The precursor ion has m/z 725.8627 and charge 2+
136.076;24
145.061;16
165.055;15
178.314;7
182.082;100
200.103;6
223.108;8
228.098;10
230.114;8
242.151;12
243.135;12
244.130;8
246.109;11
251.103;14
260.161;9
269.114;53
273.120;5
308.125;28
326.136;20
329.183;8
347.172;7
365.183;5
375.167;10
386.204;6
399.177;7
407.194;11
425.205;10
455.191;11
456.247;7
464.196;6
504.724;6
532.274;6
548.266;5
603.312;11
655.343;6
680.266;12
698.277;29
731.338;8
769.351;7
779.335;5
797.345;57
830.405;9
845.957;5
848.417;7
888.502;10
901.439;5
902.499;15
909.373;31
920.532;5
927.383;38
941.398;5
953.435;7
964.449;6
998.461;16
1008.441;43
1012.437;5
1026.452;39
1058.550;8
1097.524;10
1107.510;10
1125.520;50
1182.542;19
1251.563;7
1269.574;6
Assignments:
145.061 b2
228.098 b3-H2O
242.151 y2-H2O
243.135 y2-NH3
246.109 b3
260.161 y2
329.183 y3-H2O
375.167 b4-H2O
386.204 y4-H2O
532.274 y5
603.312 y6
731.338 b8-H2O
830.405 b9-H2O
848.417 b9
901.439 b10-H2O
1058.550 y11
Peptide candidates:
1) SGTFPTSAVAQGSQL (confidence 0.90)
Mods: none | Chemical formula: C62H99N17O23 | Precursor error: +0.6 ppm | Share of listed intensity explained: 15% | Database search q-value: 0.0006 | Observed mass: 1449.711 Da | Specificity: one end was not made by the enzyme

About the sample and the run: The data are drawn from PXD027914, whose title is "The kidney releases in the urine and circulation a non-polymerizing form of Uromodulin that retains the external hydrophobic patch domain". Species: Homo sapiens. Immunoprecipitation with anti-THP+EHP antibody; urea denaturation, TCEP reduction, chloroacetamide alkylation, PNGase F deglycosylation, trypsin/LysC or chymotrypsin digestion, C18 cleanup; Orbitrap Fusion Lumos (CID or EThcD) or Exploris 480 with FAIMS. Recorded for this sample: method: Orbitrap Fusion Lumos, chymotrypsin digest, EThcD. The enzyme used for digestion was chymotrypsin. Fragmented by HCD.